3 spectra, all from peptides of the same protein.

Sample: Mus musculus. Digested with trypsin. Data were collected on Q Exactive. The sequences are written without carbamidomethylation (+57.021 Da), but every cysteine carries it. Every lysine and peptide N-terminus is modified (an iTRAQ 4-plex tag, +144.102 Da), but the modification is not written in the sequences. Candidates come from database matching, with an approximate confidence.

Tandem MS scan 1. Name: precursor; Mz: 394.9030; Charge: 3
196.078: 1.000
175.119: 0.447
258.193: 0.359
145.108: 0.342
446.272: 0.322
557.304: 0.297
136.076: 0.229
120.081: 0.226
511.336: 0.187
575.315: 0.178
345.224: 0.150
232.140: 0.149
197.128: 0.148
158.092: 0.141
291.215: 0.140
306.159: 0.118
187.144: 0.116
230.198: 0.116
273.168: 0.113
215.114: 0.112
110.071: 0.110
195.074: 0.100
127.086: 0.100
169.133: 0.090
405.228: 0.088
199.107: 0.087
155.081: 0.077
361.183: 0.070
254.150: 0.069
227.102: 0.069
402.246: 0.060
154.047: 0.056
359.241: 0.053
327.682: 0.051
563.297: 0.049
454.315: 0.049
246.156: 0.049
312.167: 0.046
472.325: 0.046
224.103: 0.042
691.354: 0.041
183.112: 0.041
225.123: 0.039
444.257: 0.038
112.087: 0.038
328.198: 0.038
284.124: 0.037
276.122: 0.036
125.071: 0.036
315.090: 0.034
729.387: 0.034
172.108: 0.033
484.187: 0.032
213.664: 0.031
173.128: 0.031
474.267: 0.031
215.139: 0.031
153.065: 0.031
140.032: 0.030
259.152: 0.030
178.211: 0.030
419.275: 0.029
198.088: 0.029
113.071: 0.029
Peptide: IPVGPETLGR
Certainty: 99%
Close rivals: nothing close
Peak assignments: 175.119 y1; 258.193 b1; 145.108 intact tag; 446.272 y4; 557.304 y5-H2O; 511.336 b4; 575.315 y5; 345.224 y3; 232.140 y2; 158.092 y1-NH3; 230.198 a1; 215.114 y2-NH3; 254.150 int. PVG; 327.682 y6-H2O++; 454.315 b3; 112.087 imm(R-NH3); 328.198 y3-NH3; 284.124 int. GPE; 729.387 y7

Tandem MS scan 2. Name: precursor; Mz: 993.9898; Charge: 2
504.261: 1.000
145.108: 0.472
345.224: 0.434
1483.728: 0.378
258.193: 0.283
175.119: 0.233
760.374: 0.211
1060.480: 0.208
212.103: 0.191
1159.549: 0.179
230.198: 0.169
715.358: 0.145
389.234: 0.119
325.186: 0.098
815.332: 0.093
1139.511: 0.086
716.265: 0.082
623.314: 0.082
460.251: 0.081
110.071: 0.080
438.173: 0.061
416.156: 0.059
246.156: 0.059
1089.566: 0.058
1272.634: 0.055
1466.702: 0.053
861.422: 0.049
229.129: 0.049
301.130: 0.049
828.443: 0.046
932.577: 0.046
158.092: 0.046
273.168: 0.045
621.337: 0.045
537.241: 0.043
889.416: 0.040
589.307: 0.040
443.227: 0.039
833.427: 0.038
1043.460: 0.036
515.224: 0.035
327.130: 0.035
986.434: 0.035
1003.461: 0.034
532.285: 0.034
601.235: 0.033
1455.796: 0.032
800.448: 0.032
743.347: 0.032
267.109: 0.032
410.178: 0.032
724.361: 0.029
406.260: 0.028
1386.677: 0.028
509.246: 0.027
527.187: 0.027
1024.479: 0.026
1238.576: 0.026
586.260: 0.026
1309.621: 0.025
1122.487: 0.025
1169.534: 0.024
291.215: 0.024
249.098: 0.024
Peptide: IMDPNIVGNEHYDVAR
Certainty: 99%
Close rivals: nothing close
Peak assignments: 504.261 b3; 145.108 intact tag; 345.224 y3; 1483.728 y13; 258.193 b1; 175.119 y1; 760.374 y6; 1060.480 y9; 212.103 int. PN; 1159.549 y10; 230.198 a1; 715.358 b5; 389.234 b2; 325.186 int. PNI; 623.314 y5; 460.251 y4; 110.071 imm(H); 438.173 int. GNEH; 416.156 int. HYD; 246.156 y2; 1272.634 y11; 1466.702 y13-NH3; 229.129 y2-NH3; 301.130 int. HY; 828.443 b6; 158.092 y1-NH3; 889.416 y7; 443.227 y4-NH3; 1043.460 y9-NH3; 515.224 int. HYDV; 327.130 int. DPN; 986.434 y8-NH3; 1003.461 y8; 800.448 a6; 743.347 y6-NH3; 267.109 int. EH; 1386.677 y12; 249.098 int. EH-H2O

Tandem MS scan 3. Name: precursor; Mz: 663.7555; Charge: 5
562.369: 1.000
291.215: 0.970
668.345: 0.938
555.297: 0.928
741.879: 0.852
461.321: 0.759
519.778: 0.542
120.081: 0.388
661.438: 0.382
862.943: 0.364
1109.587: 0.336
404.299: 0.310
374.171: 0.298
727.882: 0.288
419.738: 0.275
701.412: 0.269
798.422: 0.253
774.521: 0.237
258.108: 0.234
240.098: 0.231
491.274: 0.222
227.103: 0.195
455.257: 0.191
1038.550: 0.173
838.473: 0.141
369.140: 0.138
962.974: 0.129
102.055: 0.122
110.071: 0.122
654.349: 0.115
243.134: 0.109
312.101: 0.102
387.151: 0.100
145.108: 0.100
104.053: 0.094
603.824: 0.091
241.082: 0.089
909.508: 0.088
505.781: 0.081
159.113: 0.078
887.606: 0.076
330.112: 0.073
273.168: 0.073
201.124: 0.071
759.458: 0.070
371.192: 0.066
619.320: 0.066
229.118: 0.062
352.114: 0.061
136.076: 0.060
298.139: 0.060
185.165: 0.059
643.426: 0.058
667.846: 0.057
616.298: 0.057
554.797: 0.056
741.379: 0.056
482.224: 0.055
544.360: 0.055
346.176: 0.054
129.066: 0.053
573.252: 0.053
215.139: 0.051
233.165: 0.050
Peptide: QFAPIHAEAPEFIEMSVEQEILVTGIK
Certainty: 99%
Close rivals: nothing close
Peak assignments: 562.369 y4; 291.215 y1; 668.345 b11++; 555.297 b9++; 741.879 b12++; 461.321 y3; 519.778 b8++; 120.081 imm(F); 661.438 y5; 862.943 b14++; 1109.587 b9; 404.299 y2; 374.171 int. PEF; 419.738 b6++; 701.412 b5; 798.422 b13++; 774.521 y6; 258.108 int. EQ; 240.098 int. EQ-H2O; 491.274 b3; 227.103 int. PE; 455.257 b7++; 1038.550 b8; 838.473 b6; 369.140 int. EQE-H2O; 962.974 b16-H2O++; 102.055 imm(E); 110.071 imm(H); 243.134 int. IE; 387.151 int. EQE; 145.108 intact tag; 104.053 imm(M); 603.824 b10++; 909.508 b7; 887.606 y7; 273.168 b1; 201.124 int. VT; 371.192 int. QEI; 619.320 int. PIHAEA; 229.118 int. VE; 298.139 int. EAP; 643.426 y5-H2O; 616.298 int. PEFIE; 544.360 y4-H2O; 215.139 int. IE-CO

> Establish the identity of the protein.
ATP synthase F(1) complex catalytic subunit beta, mitochondrial (Atp5f1b, P56480).

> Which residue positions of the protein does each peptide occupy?
IPVGPETLGR (134-143), QFAPIHAEAPEFIEMSVEQEILVTGIK (162-188), IMDPNIVGNEHYDVAR (407-422).

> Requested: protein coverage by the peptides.
53 of the 529 residues, or 10%.